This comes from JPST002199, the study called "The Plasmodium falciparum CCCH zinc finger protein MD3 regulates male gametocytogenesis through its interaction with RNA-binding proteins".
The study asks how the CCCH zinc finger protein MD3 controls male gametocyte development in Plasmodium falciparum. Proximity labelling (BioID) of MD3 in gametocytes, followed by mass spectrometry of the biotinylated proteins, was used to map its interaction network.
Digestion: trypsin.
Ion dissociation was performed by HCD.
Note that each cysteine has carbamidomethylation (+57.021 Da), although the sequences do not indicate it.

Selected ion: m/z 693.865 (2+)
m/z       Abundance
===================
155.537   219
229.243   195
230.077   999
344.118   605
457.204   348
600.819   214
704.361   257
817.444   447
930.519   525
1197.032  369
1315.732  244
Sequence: NDNIIIDTNNLK
Confidence in the match: probable, 90%
Modifications: none
Theoretical neutral mass: 1385.7151 Da
Explained intensity: 72%
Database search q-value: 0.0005
Fragment matches: b2 at 230.077 | b3 at 344.118 | b4 at 457.204 | y6 at 704.361 | y7 at 817.444 | y8 at 930.519